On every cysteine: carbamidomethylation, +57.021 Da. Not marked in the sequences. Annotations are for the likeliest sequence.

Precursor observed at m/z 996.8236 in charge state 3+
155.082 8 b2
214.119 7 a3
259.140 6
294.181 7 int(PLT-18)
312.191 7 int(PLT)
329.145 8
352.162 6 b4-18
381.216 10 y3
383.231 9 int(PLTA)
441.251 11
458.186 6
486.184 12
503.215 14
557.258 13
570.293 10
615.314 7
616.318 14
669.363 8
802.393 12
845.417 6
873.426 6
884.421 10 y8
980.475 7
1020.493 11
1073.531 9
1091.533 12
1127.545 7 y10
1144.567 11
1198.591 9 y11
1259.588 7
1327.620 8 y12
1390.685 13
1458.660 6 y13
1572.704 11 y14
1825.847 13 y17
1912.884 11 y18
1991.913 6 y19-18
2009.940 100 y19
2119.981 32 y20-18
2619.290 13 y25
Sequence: GPSQPLTAVQPSGPVNMEASRPEGGYFSK (prob. 0.90)
Molecular formula: C130H202N36O43S
Calculated monoisotopic mass: 2987.4447 Da
Intensity explained: 58%
Cleavages seen: 12 of 28
Observed mass: 2987.449 Da

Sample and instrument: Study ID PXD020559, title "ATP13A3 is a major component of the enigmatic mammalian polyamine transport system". The origin of the sample is Cricetulus griseus. The study asks why mutant Chinese hamster ovary cells (CHO-MG) take up less polyamine and resist the polyamine synthesis inhibitor MGBG. Label-free membrane proteomics compared four biological replicates each of wild-type CHO and CHO-MG cells, alongside genome sequencing and knockdown or complementation of ATP13A3. Sample details: strain: CHO cells; material: cells; extract: membrane fraction. Peptides were generated by digestion with trypsin. The instrument in this experiment was Q Exactive HF. Fragment m/z values are singly charged equivalents where a charge could be assigned, and as recorded otherwise.